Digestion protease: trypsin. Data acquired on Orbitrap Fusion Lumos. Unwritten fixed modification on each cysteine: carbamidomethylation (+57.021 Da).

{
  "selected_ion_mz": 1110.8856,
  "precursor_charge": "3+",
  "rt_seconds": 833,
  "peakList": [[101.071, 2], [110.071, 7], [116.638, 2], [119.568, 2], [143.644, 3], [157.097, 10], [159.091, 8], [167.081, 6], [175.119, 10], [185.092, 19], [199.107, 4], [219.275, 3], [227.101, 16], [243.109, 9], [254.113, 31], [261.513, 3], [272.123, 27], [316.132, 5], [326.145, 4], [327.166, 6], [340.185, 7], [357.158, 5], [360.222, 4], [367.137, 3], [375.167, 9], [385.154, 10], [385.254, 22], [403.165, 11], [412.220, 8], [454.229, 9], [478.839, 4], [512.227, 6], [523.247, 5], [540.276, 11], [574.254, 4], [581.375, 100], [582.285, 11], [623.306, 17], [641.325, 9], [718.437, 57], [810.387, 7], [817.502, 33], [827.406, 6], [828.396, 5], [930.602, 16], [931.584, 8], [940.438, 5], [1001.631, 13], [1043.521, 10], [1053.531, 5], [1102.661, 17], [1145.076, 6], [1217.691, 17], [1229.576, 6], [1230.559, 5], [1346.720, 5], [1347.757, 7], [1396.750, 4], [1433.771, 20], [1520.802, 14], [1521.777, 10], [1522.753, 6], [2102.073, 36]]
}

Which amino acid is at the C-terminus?
Residue: arginine (R).

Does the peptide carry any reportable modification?
None.

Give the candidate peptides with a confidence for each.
{"SPSMPSLNQTWPELNQSSEDTAIVHPVPIR": 0.99}

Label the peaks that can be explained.
- 101.071: immonium Q
- 110.071: immonium H
- 157.097: a2
- 159.091: immonium W
- 167.081: b2-H2O
- 175.119: y1
- 185.092: b2
- 199.107: PE-CO internal
- 227.101: PE internal
- 243.109: NQ internal
- 254.113: b3-H2O
- 272.123: b3
- 316.132: PSM internal
- 340.185: PEL internal
- 375.167: a4
- 385.154: b4-H2O
- 385.254: y3
- 403.165: b4
- 412.220: PSLN internal
- 454.229: PELN internal
- 540.276: PSLNQ internal
- 581.375: y5
- 582.285: PELNQ internal
- 641.325: PSLNQT internal
- 718.437: y6
- 817.502: y7
- 930.602: y8
- 1001.631: y9
- 1102.661: y10
- 1217.691: y11
- 1229.576: b11
- 1346.720: y12
- 1433.771: y13
- 1520.802: y14
- 1521.777: y27-NH3(2+)
- 2102.073: y19